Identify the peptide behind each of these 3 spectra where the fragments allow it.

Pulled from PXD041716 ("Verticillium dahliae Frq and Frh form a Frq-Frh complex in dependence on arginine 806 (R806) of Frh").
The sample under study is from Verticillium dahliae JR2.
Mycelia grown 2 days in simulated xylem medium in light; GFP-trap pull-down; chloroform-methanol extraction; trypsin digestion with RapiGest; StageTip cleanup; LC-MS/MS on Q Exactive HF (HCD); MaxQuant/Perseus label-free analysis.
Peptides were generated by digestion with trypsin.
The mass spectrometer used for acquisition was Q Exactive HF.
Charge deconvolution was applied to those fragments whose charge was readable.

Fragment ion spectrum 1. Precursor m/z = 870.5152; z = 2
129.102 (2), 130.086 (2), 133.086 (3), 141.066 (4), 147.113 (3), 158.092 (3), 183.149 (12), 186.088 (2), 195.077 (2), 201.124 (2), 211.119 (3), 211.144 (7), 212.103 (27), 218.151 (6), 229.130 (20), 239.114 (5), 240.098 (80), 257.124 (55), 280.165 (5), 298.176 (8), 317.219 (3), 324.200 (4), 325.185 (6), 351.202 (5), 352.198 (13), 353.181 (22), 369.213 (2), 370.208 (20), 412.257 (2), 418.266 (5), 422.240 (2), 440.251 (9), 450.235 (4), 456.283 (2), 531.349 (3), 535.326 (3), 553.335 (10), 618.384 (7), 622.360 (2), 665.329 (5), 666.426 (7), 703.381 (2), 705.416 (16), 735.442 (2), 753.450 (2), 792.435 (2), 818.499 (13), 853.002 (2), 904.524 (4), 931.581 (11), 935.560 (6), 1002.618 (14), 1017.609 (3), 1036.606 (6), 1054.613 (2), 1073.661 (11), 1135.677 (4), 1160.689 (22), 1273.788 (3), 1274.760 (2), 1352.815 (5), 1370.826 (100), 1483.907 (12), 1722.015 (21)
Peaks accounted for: y1 = 147.113, y2 = 218.151, y3 = 317.219, y4 = 418.266, y5 = 531.349, y6 = 618.384, y7 = 705.416, y8 = 818.499, y9 = 931.581, y10 = 1002.618, y11 = 1073.661, y12 = 1160.689, y14 = 1370.826, y15 = 1483.907, b1 = 186.088, b2 = 257.124, b3 = 370.208, y1-18 = 129.102, y1-17 = 130.086, y2-17 = 201.124, y14-18 = 1352.815, b2-18 = 239.114, b2-17 = 240.098, b3-18 = 352.198, b3-17 = 353.181, b4-17 = 450.235, b9-18 = 904.524, b10-18 = 1017.609, a1 = 158.092, a2 = 229.130, int. LP-28 = 183.149, int. LP = 211.144, int. PLS-18 = 280.165, int. PLS = 298.176, int. PLSA = 369.213, int. PLSAA = 440.251, int. PLSAAL = 553.335
Possible identities:
1) (cam)-QALPLSAALLSSLTVAK [60%]
2) something else [40%]

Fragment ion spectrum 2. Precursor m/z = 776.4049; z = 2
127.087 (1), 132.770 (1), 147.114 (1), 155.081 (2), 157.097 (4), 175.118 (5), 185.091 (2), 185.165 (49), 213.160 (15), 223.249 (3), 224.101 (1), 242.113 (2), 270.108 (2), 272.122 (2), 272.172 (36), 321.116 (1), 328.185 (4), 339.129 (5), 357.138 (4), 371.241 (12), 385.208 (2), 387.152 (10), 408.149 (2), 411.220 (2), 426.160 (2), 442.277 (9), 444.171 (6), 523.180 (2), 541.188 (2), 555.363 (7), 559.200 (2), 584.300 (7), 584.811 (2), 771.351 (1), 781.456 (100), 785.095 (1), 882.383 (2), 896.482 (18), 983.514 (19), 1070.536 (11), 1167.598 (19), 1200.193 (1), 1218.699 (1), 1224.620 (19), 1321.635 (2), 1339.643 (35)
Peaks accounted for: y1 = 175.118, y2 = 272.172, y3 = 371.241, y4 = 442.277, y5 = 555.363, y7 = 781.456, y8 = 896.482, y9 = 983.514, y10 = 1070.536, y11 = 1167.598, y11^2+ = 584.300, y12 = 1224.620, y13 = 1339.643, b2 = 213.160, b3 = 328.185, b4 = 385.208, b8 = 771.351, y13-18 = 1321.635, a2 = 185.165, int. GP-28 = 127.087, int. GP = 155.081, int. PS-28 = 157.097, int. PS = 185.091, int. GPS-18 = 224.101, int. GPS = 242.113, int. DGP = 270.108, int. VDG = 272.122, int. DGPS = 357.138, int. PSSD = 387.152
Possible identities:
1) LVDGPSSDPELAVPR [99%]
Error: +0.8 ppm
Cleavages seen: 12 of 14
Organism: Verticillium dahliae
Termini: one end was not made by the enzyme

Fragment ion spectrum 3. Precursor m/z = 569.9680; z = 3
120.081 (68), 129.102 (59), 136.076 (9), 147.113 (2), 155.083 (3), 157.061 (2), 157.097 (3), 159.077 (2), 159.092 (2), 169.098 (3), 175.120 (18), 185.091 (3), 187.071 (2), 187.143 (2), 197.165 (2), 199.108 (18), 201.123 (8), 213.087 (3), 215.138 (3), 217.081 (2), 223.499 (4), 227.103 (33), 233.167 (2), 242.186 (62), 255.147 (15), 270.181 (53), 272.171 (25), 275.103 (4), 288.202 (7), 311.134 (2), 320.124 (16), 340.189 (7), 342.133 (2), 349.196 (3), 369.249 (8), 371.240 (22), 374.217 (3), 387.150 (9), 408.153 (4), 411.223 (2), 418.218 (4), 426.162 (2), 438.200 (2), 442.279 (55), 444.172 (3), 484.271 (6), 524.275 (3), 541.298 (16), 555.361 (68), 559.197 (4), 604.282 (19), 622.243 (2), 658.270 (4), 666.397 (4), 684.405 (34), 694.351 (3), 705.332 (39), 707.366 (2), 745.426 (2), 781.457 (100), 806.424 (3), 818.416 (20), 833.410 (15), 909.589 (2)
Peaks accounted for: y1 = 175.120, y2 = 272.171, y3 = 371.240, y4 = 442.279, y5 = 555.361, y6 = 684.405, y7 = 781.457, b1 = 157.097, b2 = 270.181, b3 = 369.249, b5 = 541.298, y2-17 = 255.147, y6-18 = 666.397, b7-18 = 707.366, a1 = 129.102, a2 = 242.186, int. GP = 155.083, int. PS = 185.091, int. PE-28 = 199.108, int. DP = 213.087, int. PE = 227.103, int. PEL = 340.189, int. PSSD = 387.150, int. PELA = 411.223
Possible identities:
1) (cam)-VLVDGPSSDPELAVPR [90%]
Error: -1.0 ppm
Cleavages seen: 11 of 15
Organism: Verticillium dahliae